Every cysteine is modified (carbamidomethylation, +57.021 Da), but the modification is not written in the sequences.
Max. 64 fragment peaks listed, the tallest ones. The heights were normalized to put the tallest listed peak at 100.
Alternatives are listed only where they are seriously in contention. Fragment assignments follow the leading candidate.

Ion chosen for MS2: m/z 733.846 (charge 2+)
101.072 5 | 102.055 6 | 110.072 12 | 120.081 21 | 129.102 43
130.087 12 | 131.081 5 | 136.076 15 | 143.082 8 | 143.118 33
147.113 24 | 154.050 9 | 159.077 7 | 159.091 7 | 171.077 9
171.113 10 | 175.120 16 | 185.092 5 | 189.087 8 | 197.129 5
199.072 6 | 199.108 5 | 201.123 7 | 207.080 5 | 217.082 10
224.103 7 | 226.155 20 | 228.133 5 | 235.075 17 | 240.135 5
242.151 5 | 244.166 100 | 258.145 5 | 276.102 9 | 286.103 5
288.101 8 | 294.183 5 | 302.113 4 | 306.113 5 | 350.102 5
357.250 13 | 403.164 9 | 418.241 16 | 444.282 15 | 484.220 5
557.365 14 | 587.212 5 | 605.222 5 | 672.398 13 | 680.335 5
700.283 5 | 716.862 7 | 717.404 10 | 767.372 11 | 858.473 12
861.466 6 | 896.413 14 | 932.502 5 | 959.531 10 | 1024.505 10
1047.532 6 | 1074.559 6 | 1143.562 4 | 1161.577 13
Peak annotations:
147.113,y1
244.166,y2
357.250,y3
444.282,y4
557.365,y5
672.398,y6
858.473,y7
959.531,y8
1074.559,y9
1161.577,y10
159.077,b2
306.113,b3
129.102,y1-18
130.087,y1-17
226.155,y2-18
1143.562,y10-18
288.101,b3-18
131.081,a2
350.102,int M[Oxidation]SD
403.164,int DTW
159.091,Imm-W
Ranking:
1. ASM[Oxidation]SDTWDLSLPK, near certain
Modified residues: oxidation on M3
Calculated mass: 1465.6759 Da
Matched intensity: 48%
Bond coverage: 11 of 12
Organism: Homo sapiens

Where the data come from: Organism: Homo sapiens. Centrosomes purified from human material in two independent preparations; proteins analysed by nanoLC-MS/MS on a Q Exactive. Conditions of this sample: material: purified centrosomes; extract: centrosome fraction; method: nanoLC-MS/MS, Q Exactive. Protease used: trypsin. Fragmentation was carried out by HCD.